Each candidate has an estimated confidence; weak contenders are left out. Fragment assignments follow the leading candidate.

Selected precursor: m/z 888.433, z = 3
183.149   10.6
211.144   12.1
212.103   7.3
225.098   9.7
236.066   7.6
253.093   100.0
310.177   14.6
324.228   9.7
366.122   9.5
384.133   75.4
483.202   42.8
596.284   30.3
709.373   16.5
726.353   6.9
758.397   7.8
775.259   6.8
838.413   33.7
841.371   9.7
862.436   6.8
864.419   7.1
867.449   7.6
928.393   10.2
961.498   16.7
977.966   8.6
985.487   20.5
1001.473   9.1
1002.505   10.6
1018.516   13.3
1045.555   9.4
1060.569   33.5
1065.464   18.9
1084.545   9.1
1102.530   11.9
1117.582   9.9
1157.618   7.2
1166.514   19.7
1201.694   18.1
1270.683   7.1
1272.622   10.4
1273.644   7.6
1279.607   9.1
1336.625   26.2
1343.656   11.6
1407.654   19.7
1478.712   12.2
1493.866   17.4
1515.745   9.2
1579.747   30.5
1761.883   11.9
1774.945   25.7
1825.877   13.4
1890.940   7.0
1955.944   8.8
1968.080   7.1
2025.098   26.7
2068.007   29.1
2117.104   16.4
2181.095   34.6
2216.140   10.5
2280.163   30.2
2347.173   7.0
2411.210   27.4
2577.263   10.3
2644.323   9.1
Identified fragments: 225.098 (a2), 253.093 (b2), 310.177 (y2), 366.122 (b3-H2O), 384.133 (b3), 483.202 (b4), 596.284 (b5), 709.373 (b6), 838.413 (b7), 928.393 (y7), 977.966 (y17++), 985.487 (b8), 1001.473 (y8-CH4SO), 1065.464 (y8), 1084.545 (b9), 1166.514 (y9), 1272.622 (y11-CH4SO), 1279.607 (y10), 1336.625 (y11), 1343.656 (y12-CH4SO), 1407.654 (y12), 1478.712 (y13), 1515.745 (y14-CH4SO), 1579.747 (y14), 1761.883 (y16-CH4SO), 1825.877 (y16), 2068.007 (y18), 2117.104 (y19-CH4SO), 2181.095 (y19), 2280.163 (y20), 2411.210 (y21)
Best match: DHMVLLEFVTAAGITHGM[Oxidation]DE[Carbamidomethyl]LYK
Confidence in the match: 35%
Runners-up: DHMVLLEFVTAAGITHGM[Oxidation]D[Carbamidomethyl]ELYK (35%); DHMVLLEFVTAAGITH[Carbamidomethyl]GM[Oxidation]DELYK (5%); anything else (25%)

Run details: The sample was sourced from Flavobacterium johnsoniae. Sample conditions: strain: CJ1827 (streptomycin-resistant derivative of ATCC 17061); material: cell lysate; medium: Casitone Yeast Extract (CYE); extract: anti-GFP co-immunoprecipitation after DSSO cross-linking. Enzymatic digestion was performed using trypsin. The instrument used was Q Exactive Plus. Multiply charged fragments may be listed at their singly charged m/z, since the data were charge-deconvoluted.